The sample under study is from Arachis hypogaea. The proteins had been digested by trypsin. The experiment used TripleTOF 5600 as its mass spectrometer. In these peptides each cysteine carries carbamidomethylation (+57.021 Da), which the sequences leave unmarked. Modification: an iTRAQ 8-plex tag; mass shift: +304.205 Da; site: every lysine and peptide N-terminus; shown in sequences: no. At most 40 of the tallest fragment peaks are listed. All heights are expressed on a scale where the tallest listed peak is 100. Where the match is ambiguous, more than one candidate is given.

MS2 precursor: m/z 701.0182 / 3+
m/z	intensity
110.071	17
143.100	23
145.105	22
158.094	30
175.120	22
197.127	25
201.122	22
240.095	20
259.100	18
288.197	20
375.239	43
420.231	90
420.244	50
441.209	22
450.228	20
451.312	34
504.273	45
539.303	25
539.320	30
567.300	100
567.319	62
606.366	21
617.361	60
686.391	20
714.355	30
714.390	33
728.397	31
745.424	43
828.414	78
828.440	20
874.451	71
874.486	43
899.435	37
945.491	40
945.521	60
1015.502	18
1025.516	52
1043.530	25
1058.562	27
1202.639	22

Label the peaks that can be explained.
175.120 = y1, 375.239 = y3, 504.273 = y4, 617.361 = y5, 745.424 = y6, 874.451 = y7, 945.491 = y8, 1202.639 = y11, 420.244 = b1, 567.300 = b2, 714.390 = b3, 828.414 = b4, 1043.530 = b7, 158.094 = y1-NH3, 728.397 = y6-NH3, 1025.516 = b7-H2O, 539.320 = a2, 686.391 = a3, 201.122 = internal SL

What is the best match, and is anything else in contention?
DFFNAGSLAEQLESIR
P(correct): 99%
Close rivals: none

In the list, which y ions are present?
y1, y3, y4, y5, y6, y7, y8 and y11.

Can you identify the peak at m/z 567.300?
The signal at m/z 567.300 is annotated b2: the first 2 residues (DF), charge 1+.

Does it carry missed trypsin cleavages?
Zero missed sites.

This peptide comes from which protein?
CBM20 domain-containing protein (Ahy_B09g099418, A0A444XTP1), residues 442 to 457; it is shared, with other genes numbering 1.